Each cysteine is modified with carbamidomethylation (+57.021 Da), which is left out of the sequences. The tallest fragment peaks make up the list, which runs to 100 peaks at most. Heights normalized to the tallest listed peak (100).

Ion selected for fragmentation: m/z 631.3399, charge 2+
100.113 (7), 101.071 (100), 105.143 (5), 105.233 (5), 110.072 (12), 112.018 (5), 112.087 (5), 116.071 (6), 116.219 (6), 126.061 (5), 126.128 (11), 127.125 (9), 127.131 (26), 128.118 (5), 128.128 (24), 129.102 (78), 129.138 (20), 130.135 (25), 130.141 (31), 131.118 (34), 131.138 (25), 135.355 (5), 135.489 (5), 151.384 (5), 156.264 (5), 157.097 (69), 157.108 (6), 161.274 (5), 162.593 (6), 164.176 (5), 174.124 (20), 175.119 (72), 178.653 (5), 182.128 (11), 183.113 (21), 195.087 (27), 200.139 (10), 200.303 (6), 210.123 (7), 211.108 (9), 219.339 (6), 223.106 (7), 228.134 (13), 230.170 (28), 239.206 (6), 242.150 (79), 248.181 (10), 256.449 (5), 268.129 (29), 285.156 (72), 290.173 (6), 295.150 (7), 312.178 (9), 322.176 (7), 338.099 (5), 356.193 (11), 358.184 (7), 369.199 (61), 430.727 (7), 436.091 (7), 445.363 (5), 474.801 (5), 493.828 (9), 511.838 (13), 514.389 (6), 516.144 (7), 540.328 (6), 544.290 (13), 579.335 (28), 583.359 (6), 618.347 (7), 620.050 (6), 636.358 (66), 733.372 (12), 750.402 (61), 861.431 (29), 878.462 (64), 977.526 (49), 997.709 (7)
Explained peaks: 101.07 [imm. Q] | 110.07 [imm. H] | 112.09 [imm. R-NH3] | 129.10 [a1] | 157.10 [b1] | 157.11 [y1-H2O] | 175.12 [y1] | 195.09 [int GH] | 200.14 [int QV-CO] | 228.13 [int QV] | 268.13 [b2-NH3] | 285.16 [b2] | 290.17 [y5^2+] | 295.15 [y2-NH3] | 312.18 [y2] | 356.19 [int QVQ] | 369.20 [y3] | 544.29 [b10^2+] | 579.34 [y5] | 636.36 [y6] | 733.37 [y7-NH3] | 750.40 [y7] | 861.43 [y8-NH3] | 878.46 [y8] | 977.53 [y9]
Top hit: [Carbamyl]-LQVQNGPIGHR
Confidence: 0.99
Mods: carbamylation on the N-terminus | Monoisotopic mass: 1260.6687 Da | Error: -2.7 ppm | Bonds covered: 9 of 10 | Measured neutral mass: 1260.665 Da | Order not fixed by the main ion series: P7-I8

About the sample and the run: Sample from Homo sapiens. Sample conditions: strain: U1810; material: lung cancer cell line cells; time: 32 h after transfection; method: TMT-10plex, HiRIEF, Q Exactive. For digestion, trypsin was used. Peptides were fragmented with HCD.